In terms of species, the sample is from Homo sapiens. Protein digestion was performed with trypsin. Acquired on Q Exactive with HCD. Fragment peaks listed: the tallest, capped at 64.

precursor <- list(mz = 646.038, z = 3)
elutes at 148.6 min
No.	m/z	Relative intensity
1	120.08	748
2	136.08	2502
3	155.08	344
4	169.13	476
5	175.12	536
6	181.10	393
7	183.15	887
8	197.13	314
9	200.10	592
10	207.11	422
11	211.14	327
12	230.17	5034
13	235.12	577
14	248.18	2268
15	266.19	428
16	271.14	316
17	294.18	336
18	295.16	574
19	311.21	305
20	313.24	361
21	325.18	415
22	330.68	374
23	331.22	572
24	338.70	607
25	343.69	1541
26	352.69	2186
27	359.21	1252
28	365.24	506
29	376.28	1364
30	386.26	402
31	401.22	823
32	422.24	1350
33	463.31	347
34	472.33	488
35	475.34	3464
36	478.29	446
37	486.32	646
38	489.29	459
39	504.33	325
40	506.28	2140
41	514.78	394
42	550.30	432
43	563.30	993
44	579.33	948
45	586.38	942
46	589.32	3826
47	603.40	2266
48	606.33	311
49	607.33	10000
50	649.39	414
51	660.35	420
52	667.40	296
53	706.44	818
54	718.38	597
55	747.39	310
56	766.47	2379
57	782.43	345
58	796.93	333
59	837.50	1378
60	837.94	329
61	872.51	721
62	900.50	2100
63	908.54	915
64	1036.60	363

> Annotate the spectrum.
- 120.08: imm. F
- 136.08: imm. Y
- 169.13: internal-PV-28
- 197.13: internal-PV
- 200.10: internal-QA
- 230.17: tag ion
- 271.14: internal-QAA
- 294.18: internal-PPV
- 325.18: internal-PVQ
- 331.22: a1
- 359.21: b1
- 422.24: internal-PPVQ
- 475.34: y2
- 478.29: a2
- 486.32: internal-QK[+229.1629]
- 506.28: b2
- 579.33: a3
- 586.38: y3-17
- 589.32: b3-18
- 603.40: y3
- 607.33: b3
- 649.39: internal-YQK[+229.1629]
- 766.47: y4
- 837.50: y5
- 872.51: a6
- 900.50: b6
- 908.54: y6
- 1036.60: y7

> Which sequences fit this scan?
[+229.1629]-EFTPPVQAAYQK[+229.1629]V
Match confidence: 99%

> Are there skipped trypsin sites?
The missed-cleavage count is 1, with no cut after K12.